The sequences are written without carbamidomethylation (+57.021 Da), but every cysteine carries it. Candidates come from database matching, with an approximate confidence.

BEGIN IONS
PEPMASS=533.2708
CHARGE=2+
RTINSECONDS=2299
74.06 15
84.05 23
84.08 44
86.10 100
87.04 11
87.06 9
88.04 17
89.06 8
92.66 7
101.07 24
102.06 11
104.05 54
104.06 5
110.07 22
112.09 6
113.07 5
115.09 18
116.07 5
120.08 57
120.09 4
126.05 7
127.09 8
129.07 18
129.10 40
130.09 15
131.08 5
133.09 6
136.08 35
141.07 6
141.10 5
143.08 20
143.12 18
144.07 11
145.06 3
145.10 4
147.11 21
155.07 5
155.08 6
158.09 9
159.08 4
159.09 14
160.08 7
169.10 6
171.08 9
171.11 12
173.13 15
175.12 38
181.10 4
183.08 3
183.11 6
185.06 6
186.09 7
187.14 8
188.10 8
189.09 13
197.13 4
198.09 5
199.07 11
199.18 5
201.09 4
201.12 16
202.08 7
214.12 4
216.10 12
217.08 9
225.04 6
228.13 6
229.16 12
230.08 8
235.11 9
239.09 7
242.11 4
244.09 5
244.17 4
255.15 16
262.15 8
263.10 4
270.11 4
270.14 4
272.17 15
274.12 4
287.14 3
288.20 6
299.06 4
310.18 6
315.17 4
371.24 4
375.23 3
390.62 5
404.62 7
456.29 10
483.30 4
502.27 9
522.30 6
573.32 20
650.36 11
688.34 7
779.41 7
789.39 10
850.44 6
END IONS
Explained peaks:
immonium L/I	86.10
immonium F	120.08
y1	175.12
immonium Q	101.07
immonium E-H2O	84.05
immonium T	74.06
b2	216.10
immonium E	102.06
y5	650.36
b2-NH3	199.07
y1-NH3	158.09
a1	87.06
a2	188.10
y2	262.15
y6	779.41
y7	850.44
y4	522.30
immonium R-NH3	112.09
b2-H2O	198.09
b3-NH3	270.11
b3	287.14
y3	375.23
Candidates, best first:
  NTAEQFLSR (99%)
Modifications: none | Precursor error: +1.9 ppm | Matched intensity: 32% | Bonds covered: 7 of 8 | Protein match: DNA polymerase alpha catalytic subunit (POLA1, P09884) | Position in protein: 1435-1443
Further peaks fit a co-eluting peptide: AAMTDAMVPR, 2+, precursor 531.76. Ions: b2 143.08, y2 272.17, b3 274.12, y3 371.24, y5 573.32, y7 789.39

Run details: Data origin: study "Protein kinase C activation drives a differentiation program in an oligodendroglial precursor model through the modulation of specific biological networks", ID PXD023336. Taxonomy: Homo sapiens. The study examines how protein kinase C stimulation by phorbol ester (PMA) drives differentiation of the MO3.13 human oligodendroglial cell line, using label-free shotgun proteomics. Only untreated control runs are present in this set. The sample: strain: MO3.13 oligodendroglial cell line; material: cells; treatment: untreated control; medium: DMEM high glucose with 10% FBS. Enzyme: trypsin. For these measurements the instrument was Q Exactive and fragmentation was done by HCD.